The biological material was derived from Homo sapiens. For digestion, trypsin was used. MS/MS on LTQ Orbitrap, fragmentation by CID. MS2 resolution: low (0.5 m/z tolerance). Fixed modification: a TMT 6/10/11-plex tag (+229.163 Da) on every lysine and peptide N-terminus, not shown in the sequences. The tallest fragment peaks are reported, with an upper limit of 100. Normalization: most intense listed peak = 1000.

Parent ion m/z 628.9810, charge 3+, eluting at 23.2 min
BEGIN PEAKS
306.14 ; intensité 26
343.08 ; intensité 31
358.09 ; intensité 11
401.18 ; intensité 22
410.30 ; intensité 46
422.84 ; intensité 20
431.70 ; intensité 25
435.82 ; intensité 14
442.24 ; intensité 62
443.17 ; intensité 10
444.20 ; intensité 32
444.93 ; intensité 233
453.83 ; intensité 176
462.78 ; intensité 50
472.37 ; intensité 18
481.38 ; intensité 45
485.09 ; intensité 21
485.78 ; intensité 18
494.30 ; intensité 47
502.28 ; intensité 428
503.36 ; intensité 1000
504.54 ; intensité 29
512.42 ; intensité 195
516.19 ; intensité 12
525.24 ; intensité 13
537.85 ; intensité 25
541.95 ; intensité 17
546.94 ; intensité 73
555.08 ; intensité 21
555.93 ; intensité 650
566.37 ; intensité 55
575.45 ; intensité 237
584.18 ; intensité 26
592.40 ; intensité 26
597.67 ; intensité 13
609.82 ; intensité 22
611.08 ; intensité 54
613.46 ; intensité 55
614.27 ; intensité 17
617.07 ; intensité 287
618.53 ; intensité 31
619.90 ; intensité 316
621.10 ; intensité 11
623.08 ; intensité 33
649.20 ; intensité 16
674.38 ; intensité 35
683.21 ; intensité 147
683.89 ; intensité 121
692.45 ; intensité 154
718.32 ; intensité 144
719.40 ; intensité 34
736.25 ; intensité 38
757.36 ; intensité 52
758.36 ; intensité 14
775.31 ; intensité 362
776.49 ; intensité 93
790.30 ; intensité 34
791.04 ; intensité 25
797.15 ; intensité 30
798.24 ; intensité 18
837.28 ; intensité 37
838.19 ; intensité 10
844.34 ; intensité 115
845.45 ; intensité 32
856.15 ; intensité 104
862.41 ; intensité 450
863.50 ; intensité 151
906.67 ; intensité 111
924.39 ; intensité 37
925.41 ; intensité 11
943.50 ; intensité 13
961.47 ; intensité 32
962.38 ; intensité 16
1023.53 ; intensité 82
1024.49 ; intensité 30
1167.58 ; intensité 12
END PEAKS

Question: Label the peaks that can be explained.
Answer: 306.14 [y2 +MR] | 502.28 [y4 +PV] | 718.32 [y6 +SE] | 775.31 [y7 +G] | 862.41 [y8 +S] | 431.70 [y8^2] | 961.47 [y9 +V] | 481.38 [y9^2] | 592.40 [b4] | 736.25 [b6 +GS] | 837.28 [b7 +T] | 924.39 [b8 +S] | 462.78 [b8^2] | 1023.53 [b9 +V] | 512.42 [b9^2] | 555.93 [b10^2 +S] | 1167.58 [b11 +G] | 692.45 [b13^2 +SE] | 856.15 [b16^2 +PVM] | 757.36 [y7-H2O] | 844.34 [y8-H2O] | 609.82 [y12-H2O^2] | 453.83 [b8-H2O^2] | 503.36 [b9-H2O^2] | 575.45 [y11^2 or b11-H2O^2] | 719.40 [y6 isotope] | 758.36 [y7-H2O isotope] | 776.49 [y7 isotope] | 838.19 [b7 isotope] | 845.45 [y8-H2O isotope] | 863.50 [y8 isotope] | 925.41 [b8 isotope] | 962.38 [y9 isotope] | 1024.49 [b9 isotope]

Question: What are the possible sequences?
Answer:
- GASFGSTSVSGSEPVMR (prob. 99%)

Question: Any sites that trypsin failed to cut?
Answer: None present.

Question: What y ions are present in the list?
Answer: y2, y4, y6, y7, y8 and y9.

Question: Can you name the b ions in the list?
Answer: b4, b6, b7, b8, b9, b10, b11, b13 and b16.